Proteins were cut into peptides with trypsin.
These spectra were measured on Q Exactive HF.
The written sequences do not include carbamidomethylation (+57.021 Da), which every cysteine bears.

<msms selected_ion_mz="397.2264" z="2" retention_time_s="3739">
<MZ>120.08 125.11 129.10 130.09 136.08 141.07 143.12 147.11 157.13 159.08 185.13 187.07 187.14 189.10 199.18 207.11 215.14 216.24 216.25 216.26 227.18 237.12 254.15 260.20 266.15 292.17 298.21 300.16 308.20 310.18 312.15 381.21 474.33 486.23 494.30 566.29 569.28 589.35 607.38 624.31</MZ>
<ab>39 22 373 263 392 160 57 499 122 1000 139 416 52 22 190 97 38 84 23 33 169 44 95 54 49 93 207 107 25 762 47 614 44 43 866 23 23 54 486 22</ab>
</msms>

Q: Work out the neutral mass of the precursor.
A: Multiplying (m/z − 1.00728) by 2 gives a neutral mass of 792.438 Da.

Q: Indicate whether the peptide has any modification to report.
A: No.

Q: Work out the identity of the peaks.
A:
ion	m/z
y1 +K	147.11
y2 +Y	310.18
y3 +A	381.21
y4 +I	494.30
y5 +I	607.38
b2 +DA	187.07
b3 +I	300.16
y1-H2O	129.10
y1-NH3	130.09
y2-H2O	292.17
a2	159.08
internal AI-CO	157.13
internal AI	185.13
internal II-CO	199.18
internal II	227.18
internal AII	298.21
immonium Y	136.08

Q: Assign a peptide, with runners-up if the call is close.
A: DAIIAYK (99%)

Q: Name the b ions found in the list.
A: b2 and b3.

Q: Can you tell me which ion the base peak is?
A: The signal at m/z 159.08 is annotated a2: the first 2 residues (DA), charge 1+, minus CO.

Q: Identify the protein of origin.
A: PpiC domain-containing protein (NAMH_0972, B9L9R5, Nautilia profundicola), residues 276 to 282.